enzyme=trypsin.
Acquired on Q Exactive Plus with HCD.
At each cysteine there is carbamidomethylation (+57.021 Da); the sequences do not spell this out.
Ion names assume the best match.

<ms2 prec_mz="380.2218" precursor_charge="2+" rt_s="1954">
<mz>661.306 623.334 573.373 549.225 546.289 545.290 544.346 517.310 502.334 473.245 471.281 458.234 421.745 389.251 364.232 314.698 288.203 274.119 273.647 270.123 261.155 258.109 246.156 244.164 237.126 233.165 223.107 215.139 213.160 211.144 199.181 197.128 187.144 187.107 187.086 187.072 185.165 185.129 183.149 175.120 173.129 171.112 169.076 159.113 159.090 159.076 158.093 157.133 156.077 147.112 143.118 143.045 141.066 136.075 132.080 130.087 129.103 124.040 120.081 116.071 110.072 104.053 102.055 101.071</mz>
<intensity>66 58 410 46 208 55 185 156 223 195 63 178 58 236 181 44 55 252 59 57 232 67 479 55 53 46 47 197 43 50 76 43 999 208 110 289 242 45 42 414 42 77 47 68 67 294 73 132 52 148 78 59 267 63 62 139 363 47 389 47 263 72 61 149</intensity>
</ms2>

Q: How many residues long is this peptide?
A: The peptide is 7 residues long.

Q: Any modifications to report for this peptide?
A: No modifications to list.

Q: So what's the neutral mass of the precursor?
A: M = (m/z − 1.00728) × 2 = 758.429 Da.

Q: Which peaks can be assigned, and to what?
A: {"y1 +R": 175.120, "y2 +L": 288.203, "y3 +T": 389.251, "y4 +I": 502.334, "y5 +A": 573.373, "b2 +GE": 187.072, "b3 +A": 258.109, "y1-NH3": 158.093, "a2": 159.076, "Imm-E": 102.055}

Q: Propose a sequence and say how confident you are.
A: GEAITLR
Reliability: 99%

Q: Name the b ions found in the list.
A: b2 and b3.

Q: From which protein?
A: Signal-induced proliferation-associated protein 1 (SIPA1, Q96FS4), residues 654 to 660.

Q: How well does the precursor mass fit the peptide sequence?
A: Against the calculated m/z of 380.2216, the error is +0.5 ppm.

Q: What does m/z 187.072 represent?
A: m/z 187.072 is assigned as b2, that is, the first 2 residues (GE), charge 1+.